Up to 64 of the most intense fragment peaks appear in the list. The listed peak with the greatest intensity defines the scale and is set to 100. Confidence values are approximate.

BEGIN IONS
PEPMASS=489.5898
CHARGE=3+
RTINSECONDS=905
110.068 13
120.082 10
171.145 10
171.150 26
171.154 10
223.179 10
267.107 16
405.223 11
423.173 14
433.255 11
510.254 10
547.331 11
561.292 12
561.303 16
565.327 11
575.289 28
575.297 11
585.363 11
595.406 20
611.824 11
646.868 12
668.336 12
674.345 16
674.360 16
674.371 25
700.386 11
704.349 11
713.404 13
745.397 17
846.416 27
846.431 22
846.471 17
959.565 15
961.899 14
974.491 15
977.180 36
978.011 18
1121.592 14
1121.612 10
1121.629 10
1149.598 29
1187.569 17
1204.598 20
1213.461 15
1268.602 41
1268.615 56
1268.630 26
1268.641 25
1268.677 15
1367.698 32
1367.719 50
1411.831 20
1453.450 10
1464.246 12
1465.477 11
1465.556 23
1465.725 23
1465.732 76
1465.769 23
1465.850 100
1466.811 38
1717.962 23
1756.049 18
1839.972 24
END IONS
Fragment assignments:
- F immonium, 120.082
- a2, 171.150
- y10^2+, 561.292
- y5, 575.297
- y6, 674.360
- b6-H2O, 704.349
- y7, 745.397
- y8, 846.431
- y9, 974.491
- y10, 1121.592
- y11-CH4SO, 1204.598
- y11, 1268.615
- y12, 1367.698
Candidate peptides:
1. VVM(ox)FQTAVGHSFK 99%
Modifications: oxidation on M3; Elemental formula: C67H103N17O18S; Monoisotopic mass: 1465.7388 Da; Cleavages seen: 8 of 12; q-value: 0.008; Protein's organism: Homo sapiens

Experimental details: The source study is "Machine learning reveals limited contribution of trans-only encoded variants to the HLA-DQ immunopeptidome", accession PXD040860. Sample species: Homo sapiens. Recorded for this sample: run type: fraction series; strain: IHW09075; material: HLA-homozygous B lymphoblastoid cells; medium: RPMI with 15% fetal bovine serum and sodium pyruvate; extract: HLA-DQ-bound peptides (SPVL3 antibody affinity eluate); fraction: RP-HPLC fraction 21. No protease step here; the peptides were measured undigested. The data come from TripleTOF 5600.